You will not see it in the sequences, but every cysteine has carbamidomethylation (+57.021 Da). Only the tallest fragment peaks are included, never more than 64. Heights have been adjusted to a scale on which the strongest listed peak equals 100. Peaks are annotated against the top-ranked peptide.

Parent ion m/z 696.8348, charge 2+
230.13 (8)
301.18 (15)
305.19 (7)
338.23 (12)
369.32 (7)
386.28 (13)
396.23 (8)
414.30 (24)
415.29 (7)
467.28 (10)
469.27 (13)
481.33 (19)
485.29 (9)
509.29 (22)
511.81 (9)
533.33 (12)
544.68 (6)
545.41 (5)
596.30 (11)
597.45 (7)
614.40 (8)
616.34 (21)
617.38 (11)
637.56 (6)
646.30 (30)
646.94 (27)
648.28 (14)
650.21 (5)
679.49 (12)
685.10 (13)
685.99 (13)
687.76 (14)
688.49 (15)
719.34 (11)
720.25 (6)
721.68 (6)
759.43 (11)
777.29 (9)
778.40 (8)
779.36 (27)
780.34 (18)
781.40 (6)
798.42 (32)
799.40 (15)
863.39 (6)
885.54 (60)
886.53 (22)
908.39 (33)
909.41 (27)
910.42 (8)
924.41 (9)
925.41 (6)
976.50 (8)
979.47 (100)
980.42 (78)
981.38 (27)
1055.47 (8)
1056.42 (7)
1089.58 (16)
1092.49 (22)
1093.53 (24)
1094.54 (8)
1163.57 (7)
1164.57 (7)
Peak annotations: 979.47 y7; 980.42 y7 13C; 908.39 y6; 646.30 y11^2; 779.36 y5; 414.30 b5; 1092.49 y8; 616.34 y4; 301.18 b4; 687.76 p-H2O^2; 386.28 a5; 469.27 y3; 338.23 y2; 759.43 b8-H2O; 617.38 y4 13C; 596.30 b7-H2O; 467.28 b6-H2O; 777.29 b8; 924.41 b9; 485.29 b6; 614.40 b7; 230.13 b3; 1055.47 b10; 396.23 b5-H2O; 415.29 b5 13C; 1163.57 y9; 925.41 b9 13C
Hits:
  TGAAIAEYFMYR [99%]
Mods: none; Precursor error: +0.5 ppm; Backbone bonds with an ion: 9 of 11; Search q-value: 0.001; Neutral mass: 1391.655 Da

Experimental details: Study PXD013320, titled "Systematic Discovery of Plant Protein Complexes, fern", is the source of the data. The sample was sourced from Ceratopteris richardii. The enzyme used for digestion was trypsin. Spectra from Orbitrap Fusion. Low-resolution MS/MS; allow 0.5 m/z on fragment masses.